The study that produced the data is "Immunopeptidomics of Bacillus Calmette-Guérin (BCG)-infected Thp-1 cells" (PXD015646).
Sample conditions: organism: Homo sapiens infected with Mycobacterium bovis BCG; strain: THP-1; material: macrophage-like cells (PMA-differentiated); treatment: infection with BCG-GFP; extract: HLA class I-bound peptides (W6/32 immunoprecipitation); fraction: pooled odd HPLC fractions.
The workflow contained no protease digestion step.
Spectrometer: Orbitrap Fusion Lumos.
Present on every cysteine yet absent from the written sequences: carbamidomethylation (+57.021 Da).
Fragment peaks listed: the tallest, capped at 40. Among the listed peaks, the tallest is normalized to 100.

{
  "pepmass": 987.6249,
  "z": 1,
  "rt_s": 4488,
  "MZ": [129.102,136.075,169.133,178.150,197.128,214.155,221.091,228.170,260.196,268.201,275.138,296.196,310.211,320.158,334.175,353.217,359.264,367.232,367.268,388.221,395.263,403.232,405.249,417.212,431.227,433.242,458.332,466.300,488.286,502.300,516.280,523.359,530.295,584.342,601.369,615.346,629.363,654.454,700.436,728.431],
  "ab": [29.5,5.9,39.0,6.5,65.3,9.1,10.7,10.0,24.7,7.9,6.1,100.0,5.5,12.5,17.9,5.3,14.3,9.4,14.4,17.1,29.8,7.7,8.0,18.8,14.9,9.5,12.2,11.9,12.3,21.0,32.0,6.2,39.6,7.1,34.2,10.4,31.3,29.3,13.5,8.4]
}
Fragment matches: 136.075 [imm. Y], 221.091 [b2], 260.196 [y2], 296.196 [int(PVV)], 310.211 [int(LPV)], 334.175 [b3], 359.264 [y3], 367.232 [int(GLPV)], 395.263 [int(PVVV)], 403.232 [a4], 431.227 [b4], 458.332 [y4], 502.300 [a5], 523.359 [int(PVVVK)], 530.295 [b5], 601.369 [a6], 629.363 [b6], 654.454 [y6], 700.436 [a7], 728.431 [b7]
Match: YGLPVVVKL
Confidence in the match: 0.98
Mods: none | Calculated monoisotopic mass: 986.6165 Da | Explained intensity: 57% | Protein: Catenin beta-1 (CTNNB1, P35222) | Measured neutral mass: 986.618 Da